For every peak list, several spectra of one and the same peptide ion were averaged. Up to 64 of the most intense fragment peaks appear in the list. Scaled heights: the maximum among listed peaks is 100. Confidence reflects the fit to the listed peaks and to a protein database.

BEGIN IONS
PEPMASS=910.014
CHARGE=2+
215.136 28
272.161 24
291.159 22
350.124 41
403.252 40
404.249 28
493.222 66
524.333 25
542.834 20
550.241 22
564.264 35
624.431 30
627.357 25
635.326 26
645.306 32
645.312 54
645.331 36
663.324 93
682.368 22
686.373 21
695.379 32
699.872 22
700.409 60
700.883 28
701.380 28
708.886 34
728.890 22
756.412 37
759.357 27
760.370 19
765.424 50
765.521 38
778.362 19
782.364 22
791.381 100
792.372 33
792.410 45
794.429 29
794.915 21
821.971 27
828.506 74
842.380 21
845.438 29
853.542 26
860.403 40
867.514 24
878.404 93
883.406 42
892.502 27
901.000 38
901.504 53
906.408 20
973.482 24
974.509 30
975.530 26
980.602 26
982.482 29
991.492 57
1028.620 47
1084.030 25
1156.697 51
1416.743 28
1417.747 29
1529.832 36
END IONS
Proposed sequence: TLYDAVQSIKPTVLIGT
Match probability: 0.99
Other candidates: none found
Monoisotopic mass: 1818.0139 Da
Fragment assignments:
ion	m/z
b2	215.136
y3-H2O	272.161
int. YDA	350.124
y4	403.252
b4	493.222
int. PTVLI	524.333
b5	564.264
a6	635.326
b6-H2O	645.331
b6	663.324
b13-H2O(2+)	699.872
y7	700.409
b13(2+)	708.886
b14-H2O(2+)	756.412
b14(2+)	765.424
b7	791.381
b7 13C	792.372
y15-NH3(2+)	794.429
b15(2+)	821.971
y8	828.506
b8-H2O	860.403
b8	878.404
parent-H2O(2+)	901.000
parent-NH3(2+)	901.504
b9-H2O	973.482
b9	991.492
y10	1028.620
y11	1156.697
b13	1416.743
b13 13C	1417.747
b14	1529.832

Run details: Sample organism: Zea mays. These are CID spectra.